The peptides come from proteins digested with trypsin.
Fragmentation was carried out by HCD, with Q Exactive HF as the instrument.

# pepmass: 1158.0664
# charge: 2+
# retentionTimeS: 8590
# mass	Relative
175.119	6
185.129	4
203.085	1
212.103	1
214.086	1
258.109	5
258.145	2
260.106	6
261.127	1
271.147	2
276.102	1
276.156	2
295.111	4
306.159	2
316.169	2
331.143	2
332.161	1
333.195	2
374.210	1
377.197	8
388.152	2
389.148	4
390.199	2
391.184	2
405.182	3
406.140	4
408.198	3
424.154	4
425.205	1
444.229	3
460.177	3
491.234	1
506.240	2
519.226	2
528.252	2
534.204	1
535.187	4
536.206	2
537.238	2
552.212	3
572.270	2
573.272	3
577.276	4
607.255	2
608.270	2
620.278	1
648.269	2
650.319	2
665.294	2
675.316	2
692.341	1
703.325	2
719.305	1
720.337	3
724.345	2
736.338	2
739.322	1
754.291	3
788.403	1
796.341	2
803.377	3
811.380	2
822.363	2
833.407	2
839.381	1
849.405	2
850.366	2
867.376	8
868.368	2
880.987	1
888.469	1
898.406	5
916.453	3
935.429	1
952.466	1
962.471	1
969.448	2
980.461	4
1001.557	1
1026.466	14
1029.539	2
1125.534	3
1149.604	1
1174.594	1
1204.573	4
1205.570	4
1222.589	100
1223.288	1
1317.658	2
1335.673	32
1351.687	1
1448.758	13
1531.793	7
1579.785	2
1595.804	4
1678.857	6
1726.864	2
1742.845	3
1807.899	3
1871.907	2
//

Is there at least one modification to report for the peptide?
Yes, the peptide carries oxidation on M7.

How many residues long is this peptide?
Length: 21 residues.

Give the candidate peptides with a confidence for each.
{"LAMQEFM(ox)ILPVGASSFAEAMR": 0.99}

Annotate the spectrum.
y1: 175.119
y2: 306.159
y3: 377.197
y4: 506.240
y5: 577.276
y6: 724.345
y7: 811.380
y8: 898.406
y9: 969.448
y10: 1026.466
y11: 1125.534
y12: 1222.589
y13: 1335.673
y14: 1448.758
y15: 1595.804
y16: 1742.845
y17: 1871.907
b2: 185.129
b3: 316.169
b4: 444.229
b5: 573.272
b6: 720.337
b7: 867.376
b8: 980.461
y12-18: 1204.573
y12-17: 1205.570
y13-18: 1317.658
y15-64: 1531.793
y16-64: 1678.857
y17-64: 1807.899
b7-64: 803.377
b9-64: 1029.539
a6: 692.341
a7: 839.381
a8: 952.466
AM internal: 203.085
QE internal: 258.109
MQ internal: 260.106
M(ox)I internal: 261.127
FM(ox) internal: 295.111
AMQ internal: 331.143
M(ox)IL internal: 374.210
MQE internal: 389.148
FM(ox)I internal: 408.198
EFM(ox) internal: 424.154
EFM(ox)I internal: 537.238
QEFM(ox) internal: 552.212